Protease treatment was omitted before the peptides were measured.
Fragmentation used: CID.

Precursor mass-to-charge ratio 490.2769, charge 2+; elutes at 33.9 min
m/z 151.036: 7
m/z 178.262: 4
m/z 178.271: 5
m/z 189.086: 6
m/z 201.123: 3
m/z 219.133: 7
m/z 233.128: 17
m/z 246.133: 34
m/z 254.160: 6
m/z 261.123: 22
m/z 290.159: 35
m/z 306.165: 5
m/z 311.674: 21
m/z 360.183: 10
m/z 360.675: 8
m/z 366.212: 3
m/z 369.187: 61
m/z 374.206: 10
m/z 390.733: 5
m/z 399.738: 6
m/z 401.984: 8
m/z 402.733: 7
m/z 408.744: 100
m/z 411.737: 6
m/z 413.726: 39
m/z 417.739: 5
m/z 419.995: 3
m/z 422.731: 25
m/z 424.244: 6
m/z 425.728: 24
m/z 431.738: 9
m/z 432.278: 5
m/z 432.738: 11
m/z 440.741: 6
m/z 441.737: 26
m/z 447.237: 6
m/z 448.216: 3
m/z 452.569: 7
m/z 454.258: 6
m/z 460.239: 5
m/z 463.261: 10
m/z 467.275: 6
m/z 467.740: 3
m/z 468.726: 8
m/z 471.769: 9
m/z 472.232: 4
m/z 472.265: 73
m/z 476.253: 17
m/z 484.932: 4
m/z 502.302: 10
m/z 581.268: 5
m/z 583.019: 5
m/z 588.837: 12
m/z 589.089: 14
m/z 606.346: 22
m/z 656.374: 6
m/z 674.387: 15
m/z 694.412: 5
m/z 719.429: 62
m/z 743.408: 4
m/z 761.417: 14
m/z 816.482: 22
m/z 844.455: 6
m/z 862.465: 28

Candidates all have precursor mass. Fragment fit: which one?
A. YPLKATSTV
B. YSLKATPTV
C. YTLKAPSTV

Answer A: YPLKATSTV.

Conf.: 99%
Assignments: 189.086 -> int. TS | 201.123 -> y2-H2O | 219.133 -> y2 | 233.128 -> a2 | 261.123 -> b2 | 306.165 -> y3 | 374.206 -> b3 | 399.738 -> y8-H2O^2+ | 408.744 -> y8^2+ | 422.731 -> b8-H2O^2+ | 431.738 -> b8^2+ | 460.239 -> y5-H2O | 502.302 -> b4 | 606.346 -> y6 | 656.374 -> b6-H2O | 674.387 -> b6 | 719.429 -> y7 | 743.408 -> b7-H2O | 761.417 -> b7 | 816.482 -> y8 | 844.455 -> b8-H2O | 862.465 -> b8